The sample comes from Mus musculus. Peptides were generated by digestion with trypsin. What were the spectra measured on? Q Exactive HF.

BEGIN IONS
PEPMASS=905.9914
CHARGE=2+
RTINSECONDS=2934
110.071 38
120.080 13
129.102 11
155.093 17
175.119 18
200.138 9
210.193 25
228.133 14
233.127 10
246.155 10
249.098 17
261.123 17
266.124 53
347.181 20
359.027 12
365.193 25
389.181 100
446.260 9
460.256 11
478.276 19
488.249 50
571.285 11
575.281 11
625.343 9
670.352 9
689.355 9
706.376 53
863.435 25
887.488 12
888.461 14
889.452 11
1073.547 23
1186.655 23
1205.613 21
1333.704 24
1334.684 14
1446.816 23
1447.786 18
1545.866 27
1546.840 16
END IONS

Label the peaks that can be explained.
266.124 b2+; 110.071 immonium H; 1545.866 y14+; 365.193 b3+; 1333.704 y12+; 1186.655 y11+; 1073.547 y10+; 347.181 b3-H2O+; 478.276 b4+; 175.119 y1+; 249.098 b2-NH3+; 228.133 internal QV; 120.080 immonium F; 887.488 y8+; 246.155 y2+; 200.138 internal QV-CO; 689.355 b12-H2O++; 625.343 b5+

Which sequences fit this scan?
HQVLFIADEIQTGLAR
How sure: very high
Could also be: nothing close

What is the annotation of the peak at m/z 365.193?
Identity of m/z 365.193: b3+ - the first 3 residues (HQV), charge 1+.